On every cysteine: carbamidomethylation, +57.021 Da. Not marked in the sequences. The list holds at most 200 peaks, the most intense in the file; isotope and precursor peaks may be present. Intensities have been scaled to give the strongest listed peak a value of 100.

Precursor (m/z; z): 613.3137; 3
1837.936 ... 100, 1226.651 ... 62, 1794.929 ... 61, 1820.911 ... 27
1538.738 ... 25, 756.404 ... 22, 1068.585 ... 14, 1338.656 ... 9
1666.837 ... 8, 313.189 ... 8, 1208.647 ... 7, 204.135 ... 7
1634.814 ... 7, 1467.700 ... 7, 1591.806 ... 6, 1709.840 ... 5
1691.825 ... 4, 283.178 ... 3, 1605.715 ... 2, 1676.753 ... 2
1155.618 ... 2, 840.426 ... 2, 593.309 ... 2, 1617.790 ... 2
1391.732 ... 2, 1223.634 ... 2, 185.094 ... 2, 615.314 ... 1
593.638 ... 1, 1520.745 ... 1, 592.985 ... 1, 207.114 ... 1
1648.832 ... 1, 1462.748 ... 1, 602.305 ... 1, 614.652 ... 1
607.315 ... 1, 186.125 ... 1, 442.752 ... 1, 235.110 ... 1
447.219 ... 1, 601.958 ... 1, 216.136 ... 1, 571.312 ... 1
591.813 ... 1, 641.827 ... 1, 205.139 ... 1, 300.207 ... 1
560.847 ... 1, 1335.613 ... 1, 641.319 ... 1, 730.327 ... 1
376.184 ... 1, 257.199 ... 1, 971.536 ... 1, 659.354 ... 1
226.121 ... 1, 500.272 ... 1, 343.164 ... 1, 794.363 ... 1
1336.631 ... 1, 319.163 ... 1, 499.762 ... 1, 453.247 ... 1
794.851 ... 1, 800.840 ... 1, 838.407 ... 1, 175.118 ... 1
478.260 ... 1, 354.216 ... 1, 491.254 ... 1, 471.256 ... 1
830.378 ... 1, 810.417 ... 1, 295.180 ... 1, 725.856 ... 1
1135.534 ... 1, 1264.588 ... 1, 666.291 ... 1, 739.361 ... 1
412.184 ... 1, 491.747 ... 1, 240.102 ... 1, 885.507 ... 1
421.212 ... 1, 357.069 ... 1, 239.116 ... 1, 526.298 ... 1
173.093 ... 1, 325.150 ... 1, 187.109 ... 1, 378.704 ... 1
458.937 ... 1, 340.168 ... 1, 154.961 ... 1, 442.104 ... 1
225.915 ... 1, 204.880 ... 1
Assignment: [Carbamyl]-KKAEGGGGGGRPGAPAAGDGK
Certainty: 40%
Could also be: K[Carbamyl]KAEGGGGGGRPGAPAAGDGK (prob. 30%); KK[Carbamyl]AEGGGGGGRPGAPAAGDGK (prob. 15%)
Neutral mass: 1836.919 Da
Ions assigned for the first candidate: y2 (204.135), y3 (319.163), y4 (376.184), y5 (447.219), y7 (615.314), y10 (840.426), y16^2 (641.319), y17 (1338.656), y18 (1467.700), y19 (1538.738), y20 (1666.837), b2 (300.207), b3^2 (186.125), b11^2 (499.762), b14 (1223.634), b16 (1391.732), b17 (1462.748), b19 (1634.814), b20 (1691.825), y2-NH3 (187.109), y19-H2O (1520.745), y20-H2O (1648.832), b2-NH3 (283.178), b3-NH3 (354.216), b11-NH3^2 (491.254), b19-NH3 (1617.790), prec-H2O^3 (607.315), prec (1837.936), PGA internal (226.121), PAAGD internal (412.184), y2 isotope (205.139), y16^2 isotope (641.827)

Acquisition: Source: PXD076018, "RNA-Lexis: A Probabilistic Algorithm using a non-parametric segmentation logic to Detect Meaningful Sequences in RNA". The sample was prepared from Homo sapiens. Proteolysis was carried out with trypsin. The instrument in this experiment was Orbitrap Exploris 480. Multiply charged fragments may be listed at their singly charged m/z, since the data were charge-deconvoluted.